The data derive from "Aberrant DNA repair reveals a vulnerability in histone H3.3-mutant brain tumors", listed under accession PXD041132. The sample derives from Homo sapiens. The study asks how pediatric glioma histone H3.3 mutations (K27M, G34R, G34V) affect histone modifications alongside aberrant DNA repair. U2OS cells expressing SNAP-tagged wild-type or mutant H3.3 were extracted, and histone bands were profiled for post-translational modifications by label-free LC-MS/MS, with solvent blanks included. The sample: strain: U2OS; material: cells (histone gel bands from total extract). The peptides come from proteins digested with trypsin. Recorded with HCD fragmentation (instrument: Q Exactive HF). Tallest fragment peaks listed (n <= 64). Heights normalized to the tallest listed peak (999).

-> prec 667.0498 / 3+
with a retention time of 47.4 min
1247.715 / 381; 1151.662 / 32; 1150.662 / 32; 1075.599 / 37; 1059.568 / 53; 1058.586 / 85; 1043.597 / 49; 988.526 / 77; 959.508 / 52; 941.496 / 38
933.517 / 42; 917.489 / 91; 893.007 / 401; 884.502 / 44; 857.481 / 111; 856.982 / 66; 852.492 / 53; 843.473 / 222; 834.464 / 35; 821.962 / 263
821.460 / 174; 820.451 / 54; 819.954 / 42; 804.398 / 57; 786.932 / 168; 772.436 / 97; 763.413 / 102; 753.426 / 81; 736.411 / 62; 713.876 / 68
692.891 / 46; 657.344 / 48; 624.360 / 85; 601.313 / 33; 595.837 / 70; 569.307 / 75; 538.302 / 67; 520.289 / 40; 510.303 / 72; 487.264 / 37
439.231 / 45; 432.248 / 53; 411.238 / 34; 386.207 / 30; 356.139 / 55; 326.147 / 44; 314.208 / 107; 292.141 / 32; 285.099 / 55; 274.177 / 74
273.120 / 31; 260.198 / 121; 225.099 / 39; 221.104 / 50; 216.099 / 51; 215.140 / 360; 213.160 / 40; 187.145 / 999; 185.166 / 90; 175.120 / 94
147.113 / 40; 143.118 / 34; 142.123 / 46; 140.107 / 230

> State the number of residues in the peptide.
Number of residues: 18.

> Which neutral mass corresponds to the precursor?
The m/z less the proton mass (1.00728), all multiplied by 3, is 1998.128 Da.

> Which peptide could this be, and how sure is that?
TIVITSHPGQIVK(prop)HGDIK
Probability: 90%

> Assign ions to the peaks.
- 147.113: y(1)
- 260.198: y(2)
- 432.248: y(4)
- 569.307: y(5)
- 753.426: y(6)
- 852.492: y(7)
- 1150.662: y(10)
- 1247.715: y(11)
- 624.360: y(11)^2
- 692.891: y(12)^2
- 736.411: y(13)^2
- 786.932: y(14)^2
- 843.473: y(15)^2
- 893.007: y(16)^2
- 215.140: b(2)
- 314.208: b(3)
- 834.464: y(15)-18^2
- 884.502: y(16)-17^2
- 187.145: a(2)
- 185.166: internal-IV-28
- 213.160: internal-IV
- 225.099: internal-SH
- 292.141: internal-HPG
- 326.147: internal-TSH
- 439.231: internal-ITSH
- 1151.662: y(10) 13C

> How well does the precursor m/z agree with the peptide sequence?
The m/z calculates to 667.0493, so the error is +0.7 ppm.

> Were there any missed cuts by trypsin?
None present.

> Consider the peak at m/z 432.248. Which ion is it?
m/z 432.248 is identified as y(4), representing the last 4 residues (GDIK), charge 1+.